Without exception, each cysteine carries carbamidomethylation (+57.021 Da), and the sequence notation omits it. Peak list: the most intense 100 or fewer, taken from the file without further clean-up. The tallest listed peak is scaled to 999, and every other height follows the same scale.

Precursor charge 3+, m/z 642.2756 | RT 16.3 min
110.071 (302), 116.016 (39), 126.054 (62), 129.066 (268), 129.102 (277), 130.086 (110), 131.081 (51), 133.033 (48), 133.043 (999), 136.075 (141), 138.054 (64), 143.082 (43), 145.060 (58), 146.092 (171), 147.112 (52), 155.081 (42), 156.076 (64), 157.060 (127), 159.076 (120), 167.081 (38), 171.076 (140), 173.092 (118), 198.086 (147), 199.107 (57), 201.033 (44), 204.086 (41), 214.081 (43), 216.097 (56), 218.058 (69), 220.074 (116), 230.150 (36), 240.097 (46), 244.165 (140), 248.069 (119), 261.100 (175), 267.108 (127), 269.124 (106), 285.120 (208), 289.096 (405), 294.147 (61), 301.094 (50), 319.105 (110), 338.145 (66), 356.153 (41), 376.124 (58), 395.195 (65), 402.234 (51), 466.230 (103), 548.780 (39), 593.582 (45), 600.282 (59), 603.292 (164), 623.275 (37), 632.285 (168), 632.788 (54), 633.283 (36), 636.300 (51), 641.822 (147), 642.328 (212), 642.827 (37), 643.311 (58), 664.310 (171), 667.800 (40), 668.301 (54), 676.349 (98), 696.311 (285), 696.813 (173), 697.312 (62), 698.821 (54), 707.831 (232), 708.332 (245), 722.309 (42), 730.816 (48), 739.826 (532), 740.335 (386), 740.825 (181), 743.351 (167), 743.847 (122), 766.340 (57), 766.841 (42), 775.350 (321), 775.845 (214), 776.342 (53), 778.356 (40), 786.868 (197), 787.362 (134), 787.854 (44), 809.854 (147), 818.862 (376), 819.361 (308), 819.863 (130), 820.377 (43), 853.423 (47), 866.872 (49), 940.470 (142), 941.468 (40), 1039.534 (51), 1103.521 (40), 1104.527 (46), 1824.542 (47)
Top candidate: AGCSASGACYSLHHATM(+15.99)K
Estimated confidence: 0.99
Alternative assignments: none
Mods: oxidation on M17
Elemental formula: C77H121N25O27S3
Error: +1.2 ppm
Bonds covered: 15 of 17
Source protein: C-type lectin domain family 14 member A (CLEC14A, Q86T13)
Protein positions: 29-46
Organism: Homo sapiens
Neutral mass: 1923.805 Da
Residues whose order the peaks leave open: A1-G2, L12-H13
Annotated peaks: imm(C(cam)) = 133.043; y13++ = 739.826; b3 = 289.096; y15++ = 818.862; y14++ = 775.350; y15++ iso1 = 819.361; imm(H) = 110.071; y12++ = 696.311; y1-H2O = 129.102; b2 = 129.066; y13-CH4SO++ iso1 = 708.332; y13-CH4SO++ = 707.831; y14++ iso1 = 775.845; a3 = 261.100; y12++ iso1 = 696.813; y12-CH4SO++ = 664.310; y10++ = 632.285; y14-CH4SO++ = 743.351; y5 = 603.292; y15-H2O++ = 809.854; internal-ASG-H2O = 198.086; y8 = 940.470; imm(Y) = 136.075; y15++ iso2 = 819.863; y14-CH4SO++ iso1 = 743.847; y1-NH3 = 130.086; internal-CSA = 319.105; y4 = 466.230; y6-CH4SO = 676.349; y3 = 395.195; y12++ iso2 = 697.312; y2 = 294.147; y10-CH4SO++ = 600.282; b4 = 376.124; y14-H2O++ = 766.340; internal-ASG = 216.097; y10++ iso1 = 632.788; y11++ iso1 = 668.301; y14++ iso2 = 776.342; y1 = 147.112; y9-CH4SO = 1039.534; y4-CH4SO = 402.234; internal-CSA-H2O = 301.094; y13-H2O++ = 730.816; y7 = 853.423; y9 iso1 = 1104.527; y14-H2O++ iso1 = 766.841; y8 iso1 = 941.468; y9 = 1103.521; y11++ = 667.800; y10-H2O++ = 623.275; y2-CH4SO = 230.150

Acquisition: The sample analysed here came from Homo sapiens. Recorded for this sample: material: urine; clinical group: healthy; extract: protein fraction (ultrafiltration retentate, digested); fraction: fraction 7-9; method: LC-MS/MS, Q Exactive. The data were collected using HCD fragmentation.